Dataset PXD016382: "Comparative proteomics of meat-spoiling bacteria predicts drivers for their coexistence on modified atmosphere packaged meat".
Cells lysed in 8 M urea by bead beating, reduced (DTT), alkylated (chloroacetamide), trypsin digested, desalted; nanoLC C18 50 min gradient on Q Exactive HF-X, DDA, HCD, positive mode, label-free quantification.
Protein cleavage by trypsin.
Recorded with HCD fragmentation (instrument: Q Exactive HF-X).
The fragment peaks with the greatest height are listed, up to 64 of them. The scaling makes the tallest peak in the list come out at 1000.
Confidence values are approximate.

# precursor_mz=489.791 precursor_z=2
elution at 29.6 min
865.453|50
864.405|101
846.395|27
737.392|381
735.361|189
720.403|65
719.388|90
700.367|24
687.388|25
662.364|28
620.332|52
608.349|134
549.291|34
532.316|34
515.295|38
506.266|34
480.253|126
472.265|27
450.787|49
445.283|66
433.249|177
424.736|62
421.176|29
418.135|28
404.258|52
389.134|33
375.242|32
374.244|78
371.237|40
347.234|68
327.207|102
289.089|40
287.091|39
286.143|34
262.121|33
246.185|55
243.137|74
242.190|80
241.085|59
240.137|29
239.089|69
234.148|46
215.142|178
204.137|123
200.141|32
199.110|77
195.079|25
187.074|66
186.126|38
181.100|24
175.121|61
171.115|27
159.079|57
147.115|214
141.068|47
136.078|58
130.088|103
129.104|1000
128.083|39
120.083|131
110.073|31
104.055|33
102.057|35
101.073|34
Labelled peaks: Imm-E (102.057); y1-H2O (129.104); y1-NH3 (130.088); Imm-Y (136.078); y1 (147.115); y2-H2O (186.126); y2 (204.137); b2 (242.190); b3 (371.237); y4 (374.244); int(EYAG) (421.176); y8-NH3++ (424.736); y8++ (433.249); y5 (445.283); y6 (608.349); b6 (662.364); y7-H2O (719.388); y7 (737.392)
Top candidate: LKEYAGIGK
Confidence: 0.99
Alternative assignments: -
Mods: none; Chemical formula: C45H75N11O13; Monoisotopic mass: 977.5546 Da; Explained intensity: 52%; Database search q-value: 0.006; Protein: 3-hydroxyacyl-[acyl-carrier-protein] dehydratase FabZ (fabZ, A0A2R7ZZH4); Residues: 114-122; Precursor neutral mass: 977.567 Da